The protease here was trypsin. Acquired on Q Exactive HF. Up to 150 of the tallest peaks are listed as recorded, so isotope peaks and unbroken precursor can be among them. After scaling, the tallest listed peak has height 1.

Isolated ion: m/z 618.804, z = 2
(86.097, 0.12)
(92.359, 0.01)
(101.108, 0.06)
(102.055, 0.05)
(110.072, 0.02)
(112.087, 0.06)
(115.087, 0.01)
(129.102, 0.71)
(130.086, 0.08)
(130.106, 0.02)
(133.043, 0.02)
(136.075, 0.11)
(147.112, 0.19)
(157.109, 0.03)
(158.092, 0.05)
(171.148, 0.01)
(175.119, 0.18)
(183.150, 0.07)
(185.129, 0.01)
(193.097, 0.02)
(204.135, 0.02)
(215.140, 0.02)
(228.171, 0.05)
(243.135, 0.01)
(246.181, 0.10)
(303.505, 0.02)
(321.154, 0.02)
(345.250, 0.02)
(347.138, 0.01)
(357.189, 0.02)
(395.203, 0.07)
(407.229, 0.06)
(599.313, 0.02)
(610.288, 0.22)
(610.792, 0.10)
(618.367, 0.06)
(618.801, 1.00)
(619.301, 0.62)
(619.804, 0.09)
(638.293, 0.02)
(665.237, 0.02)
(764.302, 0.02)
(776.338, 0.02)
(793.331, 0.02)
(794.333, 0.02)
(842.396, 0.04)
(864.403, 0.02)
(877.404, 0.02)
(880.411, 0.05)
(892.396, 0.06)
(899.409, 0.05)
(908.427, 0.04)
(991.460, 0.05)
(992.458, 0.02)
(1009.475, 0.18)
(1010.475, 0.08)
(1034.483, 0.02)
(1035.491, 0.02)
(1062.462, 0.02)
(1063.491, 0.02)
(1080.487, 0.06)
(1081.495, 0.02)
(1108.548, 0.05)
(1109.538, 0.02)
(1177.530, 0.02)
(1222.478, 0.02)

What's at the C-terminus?
R, that is, arginine.

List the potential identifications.
RAELENEGYR - near certain, 99%

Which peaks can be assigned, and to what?
175.119 -> y1, 395.203 -> y3, 638.293 -> y5, 880.411 -> y7, 1009.475 -> y8, 1080.487 -> y9, 357.189 -> b3, 599.313 -> b5, 842.396 -> b7, 899.409 -> b8, 1062.462 -> b9, 157.109 -> y1-H2O, 158.092 -> y1-NH3, 321.154 -> y2-NH3, 991.460 -> y8-H2O, 1034.483 -> a9, 610.288 -> parent-NH3²⁺, 618.801 -> parent²⁺, 86.097 -> L/I immonium, 102.055 -> E immonium, 112.087 -> R-NH3 immonium, 136.075 -> Y immonium, 610.792 -> parent-NH3²⁺ 13C, 619.301 -> parent²⁺ 13C, 619.804 -> parent²⁺ 13C2, 992.458 -> y8-H2O 13C, 1010.475 -> y8 13C, 1081.495 -> y9 13C
Probably mixed in: KVTGC[Carbamidomethyl]SC[Carbamidomethyl]VVVK [z=2] - 147.112 -> y1, 228.171 -> b2, 246.181 -> y2, 345.250 -> y3, 793.331 -> b7, 892.396 -> b8, 908.427 -> y8, 1108.548 -> y10